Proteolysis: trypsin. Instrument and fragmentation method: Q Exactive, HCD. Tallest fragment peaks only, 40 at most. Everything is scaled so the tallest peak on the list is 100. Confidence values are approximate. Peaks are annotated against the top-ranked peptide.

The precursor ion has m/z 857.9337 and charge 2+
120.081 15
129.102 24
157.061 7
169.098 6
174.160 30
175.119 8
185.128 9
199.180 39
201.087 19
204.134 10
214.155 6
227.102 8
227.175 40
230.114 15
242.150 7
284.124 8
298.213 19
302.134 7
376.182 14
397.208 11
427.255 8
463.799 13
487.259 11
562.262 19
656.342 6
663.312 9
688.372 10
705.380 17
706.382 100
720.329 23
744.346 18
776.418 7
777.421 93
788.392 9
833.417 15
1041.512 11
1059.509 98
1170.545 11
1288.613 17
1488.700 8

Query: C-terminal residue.
Lysine, symbol K.

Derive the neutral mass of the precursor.
1713.853 Da, from (m/z − 1.00728) × 2.

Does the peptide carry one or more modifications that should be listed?
No reportable modification.

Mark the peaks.
y2 +GK (204.134), y4 +GD (376.182), y5 +W (562.262), y6 +T (663.312), y7 +G (720.329), y8 +L (833.417), y10 +PE (1059.509), y12 +TQ (1288.613), y14 +AE (1488.700), b2 +IL (227.175), b3 +A (298.213), b4 +E (427.255), y1-18 (129.102), y3-17 (302.134), y11-17 (1170.545), a2 (199.180), int LA (185.128), int AE (201.087), int PE (227.102), int TQ (230.114), int PELG (397.208)

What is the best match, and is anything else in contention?
* ILAETQPELGTWGDGK (near certain, 99%)

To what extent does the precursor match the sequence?
The error is -2.6 ppm, given a calculated m/z of 857.9360.

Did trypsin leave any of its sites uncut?
None.

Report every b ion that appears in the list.
b2, b3 and b4.